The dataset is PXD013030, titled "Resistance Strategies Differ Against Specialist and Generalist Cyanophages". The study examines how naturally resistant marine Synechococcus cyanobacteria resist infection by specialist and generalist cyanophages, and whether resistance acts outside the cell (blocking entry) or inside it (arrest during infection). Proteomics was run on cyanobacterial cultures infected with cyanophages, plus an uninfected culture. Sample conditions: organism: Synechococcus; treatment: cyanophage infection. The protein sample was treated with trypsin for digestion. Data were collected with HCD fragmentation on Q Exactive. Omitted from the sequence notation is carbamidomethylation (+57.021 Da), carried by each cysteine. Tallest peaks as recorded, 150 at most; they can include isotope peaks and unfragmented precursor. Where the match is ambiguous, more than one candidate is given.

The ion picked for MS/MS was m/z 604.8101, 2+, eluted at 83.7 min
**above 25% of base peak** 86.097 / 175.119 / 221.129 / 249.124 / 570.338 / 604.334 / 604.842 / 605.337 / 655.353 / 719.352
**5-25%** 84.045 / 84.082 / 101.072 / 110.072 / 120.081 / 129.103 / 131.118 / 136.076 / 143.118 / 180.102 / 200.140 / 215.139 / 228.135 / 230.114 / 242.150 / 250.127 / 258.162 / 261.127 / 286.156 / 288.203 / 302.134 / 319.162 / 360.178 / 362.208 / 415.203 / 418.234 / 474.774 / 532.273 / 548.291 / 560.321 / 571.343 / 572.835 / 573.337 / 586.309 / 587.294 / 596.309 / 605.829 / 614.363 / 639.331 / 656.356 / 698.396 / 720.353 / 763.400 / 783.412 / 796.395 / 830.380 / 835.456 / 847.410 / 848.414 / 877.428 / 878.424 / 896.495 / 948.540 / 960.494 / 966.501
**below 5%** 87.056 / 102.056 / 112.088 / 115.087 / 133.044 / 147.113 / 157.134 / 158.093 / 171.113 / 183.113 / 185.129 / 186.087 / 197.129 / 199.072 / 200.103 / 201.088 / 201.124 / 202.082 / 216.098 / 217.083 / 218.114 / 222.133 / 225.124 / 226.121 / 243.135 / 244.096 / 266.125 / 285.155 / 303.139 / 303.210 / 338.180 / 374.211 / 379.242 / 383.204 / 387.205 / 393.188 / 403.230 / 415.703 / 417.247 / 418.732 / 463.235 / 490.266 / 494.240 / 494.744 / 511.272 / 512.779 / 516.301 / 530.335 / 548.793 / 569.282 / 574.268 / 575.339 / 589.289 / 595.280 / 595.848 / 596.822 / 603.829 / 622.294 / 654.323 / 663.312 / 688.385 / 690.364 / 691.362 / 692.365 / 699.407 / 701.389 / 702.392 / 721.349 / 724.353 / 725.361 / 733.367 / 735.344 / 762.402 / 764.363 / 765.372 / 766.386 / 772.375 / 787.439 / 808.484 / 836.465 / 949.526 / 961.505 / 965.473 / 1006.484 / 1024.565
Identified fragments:
- y1 +R, 175.119
- y3 +AM(ox), 393.188
- y5 +TQ, 622.294
- y6 +P, 719.352
- y6^2, 360.178
- y7 +Q, 847.410
- y8 +I, 960.494
- b2 +TF, 249.124
- b3 +I, 362.208
- b4 +Q, 490.266
- y1-NH3, 158.093
- y6-CH4SO, 655.353
- y7-CH4SO, 783.412
- y7-NH3, 830.380
- y7-H2O^2, 415.203
- y8-CH4SO, 896.495
- a2, 221.129
- imm. Q-NH3, 84.045
- imm. L/I, 86.097
- imm. Q, 101.072
- imm. R-NH3, 112.088
- imm. F, 120.081
- a2 iso1, 222.133
- b2 iso1, 250.127
- y7-H2O^2 iso1, 415.703
- y6-CH4SO iso1, 656.356
- y6 iso1, 720.353
- y7 iso1, 848.414
- y8 iso1, 961.505
Ranked matches: {"TFIQPTQAM(ox)R": "near certain"}
Mods: oxidation on M9; Calculated monoisotopic mass: 1207.6019 Da; Mass error: +3.1 ppm; Share of listed intensity explained: 34%; Cleavages seen: 6 of 9; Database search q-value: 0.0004; Neutral mass: 1207.606 Da; Order not shown by the fragments: T1-F2, T6-Q7, A8-M9